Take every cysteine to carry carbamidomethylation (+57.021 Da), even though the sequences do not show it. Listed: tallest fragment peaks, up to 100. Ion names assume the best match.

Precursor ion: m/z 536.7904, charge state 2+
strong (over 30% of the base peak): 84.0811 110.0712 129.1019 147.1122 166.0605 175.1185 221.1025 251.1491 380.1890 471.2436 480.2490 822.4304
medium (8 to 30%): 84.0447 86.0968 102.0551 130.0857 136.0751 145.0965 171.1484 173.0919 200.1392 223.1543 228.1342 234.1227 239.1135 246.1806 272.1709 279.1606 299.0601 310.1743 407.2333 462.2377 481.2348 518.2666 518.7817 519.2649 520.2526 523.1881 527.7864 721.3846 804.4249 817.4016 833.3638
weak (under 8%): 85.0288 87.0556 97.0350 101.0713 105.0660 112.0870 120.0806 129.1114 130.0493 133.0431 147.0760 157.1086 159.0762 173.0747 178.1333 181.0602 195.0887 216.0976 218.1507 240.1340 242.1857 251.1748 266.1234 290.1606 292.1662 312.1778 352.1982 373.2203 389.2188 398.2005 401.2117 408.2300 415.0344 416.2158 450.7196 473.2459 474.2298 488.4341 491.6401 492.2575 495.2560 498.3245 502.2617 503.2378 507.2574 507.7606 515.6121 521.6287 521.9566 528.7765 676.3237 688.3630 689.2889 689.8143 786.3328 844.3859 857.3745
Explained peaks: -
Candidates, best first: none found

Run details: The material is from Homo sapiens. Experimental condition: material: glioblastoma cell line cells. The experiment used HCD for fragmentation.